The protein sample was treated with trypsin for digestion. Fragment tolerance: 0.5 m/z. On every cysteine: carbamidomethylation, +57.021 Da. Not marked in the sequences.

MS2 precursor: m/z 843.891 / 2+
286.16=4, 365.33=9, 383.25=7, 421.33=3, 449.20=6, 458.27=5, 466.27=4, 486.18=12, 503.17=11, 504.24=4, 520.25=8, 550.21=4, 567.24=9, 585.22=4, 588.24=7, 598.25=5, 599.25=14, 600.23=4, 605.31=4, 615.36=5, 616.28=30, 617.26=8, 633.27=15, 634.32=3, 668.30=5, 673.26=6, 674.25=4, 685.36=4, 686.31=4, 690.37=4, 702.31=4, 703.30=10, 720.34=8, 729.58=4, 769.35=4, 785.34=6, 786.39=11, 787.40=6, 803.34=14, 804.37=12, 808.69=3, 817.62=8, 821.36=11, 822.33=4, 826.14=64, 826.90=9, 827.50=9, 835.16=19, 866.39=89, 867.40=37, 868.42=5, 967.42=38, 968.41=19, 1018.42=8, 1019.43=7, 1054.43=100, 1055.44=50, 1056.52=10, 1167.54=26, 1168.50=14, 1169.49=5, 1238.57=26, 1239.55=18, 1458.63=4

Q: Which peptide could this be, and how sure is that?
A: NNGYAISTPTSDQYR (confident)

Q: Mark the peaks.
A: b(3) at 286.16, y(3) at 466.27, b(5)-NH3 at 503.17, b(5)-NH3 isotope at 504.24, b(5) at 520.25, a(6) at 605.31, b(6)-H2O at 615.36, b(6)-NH3 at 616.28, b(6)-NH3 isotope at 617.26, b(6) at 633.27, b(6) isotope at 634.32, y(5) at 668.30, b(7)-H2O at 702.31, b(7)-NH3 at 703.30, b(7) at 720.34, y(6) at 769.35, b(8)-H2O at 803.34, b(8) at 821.36, b(8) isotope at 822.33, precursor-H2O(2+) at 835.16, y(7) at 866.39, y(7) isotope at 867.40, y(8) at 967.42, y(8) isotope at 968.41, b(10) at 1019.43, y(9) at 1054.43, y(9) isotope at 1055.44, y(10) at 1167.54, y(10) isotope at 1168.50, y(11) at 1238.57, y(11) isotope at 1239.55, y(13) at 1458.63

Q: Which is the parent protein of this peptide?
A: 2-oxoisovalerate dehydrogenase subunit alpha (A0A8W8HNG8), residues 253 to 267 (other genes whose proteins hold it: 2).